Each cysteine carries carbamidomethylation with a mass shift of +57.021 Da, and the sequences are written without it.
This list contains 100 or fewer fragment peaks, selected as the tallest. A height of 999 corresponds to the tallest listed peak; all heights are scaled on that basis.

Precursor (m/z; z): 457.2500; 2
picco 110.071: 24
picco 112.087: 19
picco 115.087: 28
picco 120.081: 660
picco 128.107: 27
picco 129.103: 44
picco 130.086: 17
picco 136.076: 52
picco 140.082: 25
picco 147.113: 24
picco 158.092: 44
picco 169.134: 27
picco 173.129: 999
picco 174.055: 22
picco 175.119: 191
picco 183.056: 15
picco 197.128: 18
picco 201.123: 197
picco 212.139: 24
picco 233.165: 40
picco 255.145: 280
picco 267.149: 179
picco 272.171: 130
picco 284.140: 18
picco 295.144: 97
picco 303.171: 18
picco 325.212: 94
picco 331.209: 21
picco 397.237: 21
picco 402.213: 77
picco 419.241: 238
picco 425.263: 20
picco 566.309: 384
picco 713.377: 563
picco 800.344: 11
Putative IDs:
* SLFFFPR - 0.99
Modified residues: none
Monoisotopic mass: 912.4858 Da
Precursor mass error: -0.4 ppm
Intensity explained: 87%
Backbone bonds with an ion: 5 of 6
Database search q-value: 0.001
Observed mass: 912.485 Da
Residues the ladder does not order: S1-L2
Fragment assignments:
175.119: y1
272.171: y2
419.241: y3
566.309: y4
713.377: y5
201.123: b2
158.092: y1-NH3
255.145: y2-NH3
402.213: y3-NH3
173.129: a2
267.149: int(FF-CO)
295.144: int(FF)
112.087: immonium R-NH3
120.081: immonium F

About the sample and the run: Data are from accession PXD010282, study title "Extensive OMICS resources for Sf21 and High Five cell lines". The study covers Spodoptera frugiperda and Trichoplusia ni. Sample details: strain: Sf21; material: cells; extract: tryptic peptides, high pH reversed-phase prefractionated; method: MaxQuant Andromeda peak list, HCD FTMS. Enzymatic digestion was performed using trypsin. Charge deconvolution was applied to those fragments whose charge was readable.